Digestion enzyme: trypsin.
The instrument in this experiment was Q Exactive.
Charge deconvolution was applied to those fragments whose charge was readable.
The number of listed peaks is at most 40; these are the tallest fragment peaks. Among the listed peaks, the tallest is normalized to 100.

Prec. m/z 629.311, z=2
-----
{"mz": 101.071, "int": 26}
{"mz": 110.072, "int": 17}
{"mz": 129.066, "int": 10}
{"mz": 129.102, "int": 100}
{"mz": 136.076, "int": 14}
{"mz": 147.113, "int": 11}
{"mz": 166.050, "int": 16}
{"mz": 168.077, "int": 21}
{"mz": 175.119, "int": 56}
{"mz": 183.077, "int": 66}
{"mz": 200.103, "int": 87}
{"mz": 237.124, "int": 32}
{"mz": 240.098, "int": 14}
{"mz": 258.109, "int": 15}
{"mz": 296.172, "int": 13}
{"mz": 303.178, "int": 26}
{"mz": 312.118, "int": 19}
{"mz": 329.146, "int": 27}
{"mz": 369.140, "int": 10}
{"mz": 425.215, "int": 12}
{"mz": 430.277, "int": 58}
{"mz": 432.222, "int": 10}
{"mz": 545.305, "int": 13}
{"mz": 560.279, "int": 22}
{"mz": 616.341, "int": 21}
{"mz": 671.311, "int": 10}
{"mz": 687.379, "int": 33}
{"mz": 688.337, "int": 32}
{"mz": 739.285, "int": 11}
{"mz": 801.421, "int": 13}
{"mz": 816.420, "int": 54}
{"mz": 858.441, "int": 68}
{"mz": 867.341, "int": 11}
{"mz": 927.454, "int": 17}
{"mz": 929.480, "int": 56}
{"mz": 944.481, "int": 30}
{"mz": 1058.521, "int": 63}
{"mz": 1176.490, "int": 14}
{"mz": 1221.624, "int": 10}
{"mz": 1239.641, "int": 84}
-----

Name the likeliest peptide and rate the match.
AQEAGLQQEQR (prob. 0.99)

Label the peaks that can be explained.
Imm-Q (101.071), int. AG (129.066), y(1) (175.119), b(2)-NH3 (183.077), b(2) (200.103), int. QE-H2O (240.098), int. QE (258.109), y(2) (303.178), b(3)-NH3 (312.118), b(3) (329.146), y(3) (432.222), y(4) (560.279), y(5)-NH3 (671.311), y(5) (688.337), y(6) (801.421), y(7) (858.441), y(8) (929.480), y(9) (1058.521)